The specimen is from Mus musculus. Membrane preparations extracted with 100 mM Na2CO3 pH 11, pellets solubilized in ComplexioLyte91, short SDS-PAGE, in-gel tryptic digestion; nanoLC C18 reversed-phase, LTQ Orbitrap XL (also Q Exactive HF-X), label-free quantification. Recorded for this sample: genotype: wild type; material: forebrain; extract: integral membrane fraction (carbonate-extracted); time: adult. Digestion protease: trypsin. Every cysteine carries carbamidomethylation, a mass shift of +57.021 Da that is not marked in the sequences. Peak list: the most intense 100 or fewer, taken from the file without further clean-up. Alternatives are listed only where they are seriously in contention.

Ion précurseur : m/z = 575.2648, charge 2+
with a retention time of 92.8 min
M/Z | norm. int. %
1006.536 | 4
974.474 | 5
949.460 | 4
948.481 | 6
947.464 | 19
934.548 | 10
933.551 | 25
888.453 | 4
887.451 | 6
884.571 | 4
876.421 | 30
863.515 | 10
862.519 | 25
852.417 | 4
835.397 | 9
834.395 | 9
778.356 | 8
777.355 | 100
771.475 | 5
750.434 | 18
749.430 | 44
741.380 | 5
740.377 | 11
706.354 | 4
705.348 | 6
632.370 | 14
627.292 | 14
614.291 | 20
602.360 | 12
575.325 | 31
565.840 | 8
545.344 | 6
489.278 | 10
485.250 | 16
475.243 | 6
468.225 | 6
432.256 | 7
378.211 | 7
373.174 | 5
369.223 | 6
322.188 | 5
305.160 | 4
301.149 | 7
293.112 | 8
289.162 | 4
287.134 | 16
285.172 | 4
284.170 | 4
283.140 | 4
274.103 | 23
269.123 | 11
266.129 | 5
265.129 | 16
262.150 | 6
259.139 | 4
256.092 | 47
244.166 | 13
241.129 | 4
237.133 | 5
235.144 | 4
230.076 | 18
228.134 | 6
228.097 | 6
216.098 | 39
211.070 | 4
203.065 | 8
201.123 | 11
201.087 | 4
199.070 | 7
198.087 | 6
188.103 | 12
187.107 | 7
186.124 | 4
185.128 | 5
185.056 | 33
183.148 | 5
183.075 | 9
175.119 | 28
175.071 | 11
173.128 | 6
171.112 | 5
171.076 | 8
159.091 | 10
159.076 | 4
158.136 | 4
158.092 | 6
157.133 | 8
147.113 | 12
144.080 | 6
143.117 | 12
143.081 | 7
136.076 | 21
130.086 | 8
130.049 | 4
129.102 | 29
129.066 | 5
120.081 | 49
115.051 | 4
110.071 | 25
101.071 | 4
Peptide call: DSAVYEYFR [99%]
Molecular formula: C53H72N12O17; Calculated monoisotopic mass: 1148.5138 Da; Share of listed intensity explained: 37%; Bonds covered: 7 of 8; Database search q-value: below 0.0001; Organism: Mus musculus; Precursor neutral mass: 1148.515 Da; Residues the ladder does not order: D1-S2
What each peak is: 120.081 is Imm-F | 136.076 is Imm-Y | 158.092 is y1-NH3 | 175.071 is a2 | 175.119 is y1 | 185.056 is b2-H2O | 203.065 is b2 | 256.092 is b3-H2O | 274.103 is b3 | 305.160 is y2-NH3 | 322.188 is y2 | 373.174 is b4 | 468.225 is y3-NH3 | 485.250 is y3 | 614.291 is y4 | 777.355 is y5 | 778.356 is y5 M+1 | 876.421 is y6 | 947.464 is y7